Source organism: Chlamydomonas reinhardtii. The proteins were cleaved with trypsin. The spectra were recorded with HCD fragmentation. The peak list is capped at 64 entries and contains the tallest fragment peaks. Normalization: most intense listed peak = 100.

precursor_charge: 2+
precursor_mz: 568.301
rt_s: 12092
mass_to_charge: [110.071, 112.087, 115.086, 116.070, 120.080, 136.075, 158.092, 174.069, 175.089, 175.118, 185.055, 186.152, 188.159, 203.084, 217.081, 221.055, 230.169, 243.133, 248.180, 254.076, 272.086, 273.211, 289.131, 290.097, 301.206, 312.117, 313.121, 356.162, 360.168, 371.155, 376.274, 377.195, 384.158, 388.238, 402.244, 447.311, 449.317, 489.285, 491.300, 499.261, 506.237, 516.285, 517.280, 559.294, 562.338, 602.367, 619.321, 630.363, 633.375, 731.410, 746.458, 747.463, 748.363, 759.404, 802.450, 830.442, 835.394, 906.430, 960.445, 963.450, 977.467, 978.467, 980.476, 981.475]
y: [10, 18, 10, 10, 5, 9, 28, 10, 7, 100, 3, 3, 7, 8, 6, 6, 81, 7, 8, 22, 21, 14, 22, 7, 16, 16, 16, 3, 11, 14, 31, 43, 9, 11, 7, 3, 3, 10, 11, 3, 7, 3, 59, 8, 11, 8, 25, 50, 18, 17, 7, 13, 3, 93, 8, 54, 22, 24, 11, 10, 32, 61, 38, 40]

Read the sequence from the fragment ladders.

Precursor record: m/z 568.301 | charge 2+ | neutral mass 1134.587 Da.

Here is the y series, read from the C-terminus and starting from water plus a proton (19.018):
y1 175.118: +156.100 = R
y3 377.195: +202.077 = tentatively A + M, or D + S, or T + T, order unknown
y4 506.237: +129.042 = E
y5 619.321: +113.084 = L/I
y6 748.363: +129.042 = E
y7 835.394: +87.031 = S
How far from the last y ion to MH+? 300.20 = A with the terminal +229.16

b ions, from the N-terminus, starting at a proton (1.007):
b1 301.206: +300.199 = A with the terminal +229.16
b2 388.238: +87.032 = S
b3 517.280: +129.042 = E
b4 630.363: +113.083 = L/I
b5 759.404: +129.041 = E
b6 830.442: +71.038 = A
End of the b ladder to MH+ - H2O: 287.14 = tentatively M + R, or T + W, order unknown

From b 830.442, y 175.118 and the neutral mass: 131.04 = M

Peptide matched to the spectrum: (+229.16)-ASELEAMR, computed mass 1134.591 Da. Caveat: nothing in these steps tells L from I.

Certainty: very strong
Marked peaks: {"R-NH3 immonium": 112.087, "y1-NH3": 158.092, "int. AM-CO": 175.089, "y1": 175.118, "int. AM": 203.084, "int. SE": 217.081, "tag ion": 230.169, "int. EL": 243.133, "a1": 273.211, "y2-NH3": 289.131, "b1": 301.206, "y3-NH3": 360.168, "y3": 377.195, "b2": 388.238, "a3": 489.285, "y4": 506.237, "b3": 517.280, "precursor-H2O++": 559.294, "a4": 602.367, "y5": 619.321, "b4": 630.363, "a5": 731.410, "y6": 748.363, "b5": 759.404, "a6": 802.450, "b6": 830.442, "y7": 835.394}